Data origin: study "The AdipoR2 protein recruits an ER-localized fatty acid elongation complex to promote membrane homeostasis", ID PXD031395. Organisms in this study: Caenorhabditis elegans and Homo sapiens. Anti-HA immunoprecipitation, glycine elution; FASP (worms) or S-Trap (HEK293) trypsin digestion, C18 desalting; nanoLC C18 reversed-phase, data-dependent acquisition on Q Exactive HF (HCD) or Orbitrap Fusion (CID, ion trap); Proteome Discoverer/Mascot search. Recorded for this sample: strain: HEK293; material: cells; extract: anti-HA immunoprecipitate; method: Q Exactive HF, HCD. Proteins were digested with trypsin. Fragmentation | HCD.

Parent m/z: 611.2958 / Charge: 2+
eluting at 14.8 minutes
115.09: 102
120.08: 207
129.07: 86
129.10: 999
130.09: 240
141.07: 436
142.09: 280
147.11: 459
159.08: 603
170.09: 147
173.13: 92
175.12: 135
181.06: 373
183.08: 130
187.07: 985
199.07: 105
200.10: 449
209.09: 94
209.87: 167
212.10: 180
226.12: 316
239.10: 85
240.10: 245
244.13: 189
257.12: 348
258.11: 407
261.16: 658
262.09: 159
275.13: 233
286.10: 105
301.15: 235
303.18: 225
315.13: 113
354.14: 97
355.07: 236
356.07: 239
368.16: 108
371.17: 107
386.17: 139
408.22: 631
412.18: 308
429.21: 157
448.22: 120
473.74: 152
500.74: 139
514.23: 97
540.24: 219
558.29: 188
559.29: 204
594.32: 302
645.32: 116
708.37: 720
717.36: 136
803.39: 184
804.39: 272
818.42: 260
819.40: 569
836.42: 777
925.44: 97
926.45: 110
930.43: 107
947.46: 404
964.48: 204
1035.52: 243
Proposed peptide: ADAQQNK[+58.0055]FNK
Assignment confidence: 0.75
Measured neutral mass: 1220.577 Da
Peak labels: {"imm F": 120.08, "y1-H2O": 129.10, "y1-NH3": 130.09, "y1": 147.11, "a2": 159.08, "b2": 187.07, "int(AQ)": 200.10, "b3-H2O": 240.10, "y2-NH3": 244.13, "int(QQ)": 257.12, "b3": 258.11, "y2": 261.16, "int(NK[+58.0055])": 301.15, "int(DAQ)": 315.13, "b4-H2O": 368.16, "int(QQN)": 371.17, "b4": 386.17, "y3": 408.22, "int(QNK[+58.0055])": 429.21, "int(NK[+58.0055]F)": 448.22, "b5": 514.23, "y4": 594.32, "y5": 708.37, "y6-NH3": 819.40, "y6": 836.42, "y7-NH3": 947.46, "y7": 964.48, "y8": 1035.52}